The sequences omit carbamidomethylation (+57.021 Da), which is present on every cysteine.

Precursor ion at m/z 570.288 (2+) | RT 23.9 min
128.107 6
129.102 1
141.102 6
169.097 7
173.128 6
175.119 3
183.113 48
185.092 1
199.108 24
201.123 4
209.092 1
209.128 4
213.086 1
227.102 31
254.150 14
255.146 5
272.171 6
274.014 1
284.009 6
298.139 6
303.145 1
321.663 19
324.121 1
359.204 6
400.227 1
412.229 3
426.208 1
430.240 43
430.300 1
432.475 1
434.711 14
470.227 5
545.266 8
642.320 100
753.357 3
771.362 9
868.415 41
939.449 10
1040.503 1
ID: VTAPEPDASPR
Match probability: 0.99
Theoretical neutral mass: 1138.5619 Da | Matched intensity: 85% | Backbone bonds with an ion: 10 of 10 | Protein: Mesoderm induction early response protein 2 (MIER2, Q8N344) | Position in protein: 459-469 | Observed mass: 1138.561 Da
Marked peaks: 642.320: y6; 183.113: b2-H2O; 430.240: y4; 227.102: int. PE; 199.108: int. PE-CO; 321.663: y6²⁺; 254.150: b3-H2O; 434.711: y8²⁺; 939.449: y9; 771.362: y7; 545.266: y5; 169.097: int. AP; 298.139: int. APE; 173.128: a2; 359.204: y3; 272.171: y2; 141.102: int. AP-CO; 255.146: y2-NH3; 470.227: y9²⁺; 201.123: b2; 175.119: y1; 753.357: y7-H2O; 412.229: y4-H2O; 213.086: int. PD; 1040.503: y10; 185.092: int. SP; 209.092: int. PE-H2O

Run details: Organism of origin: Homo sapiens. Which fragmentation method? HCD.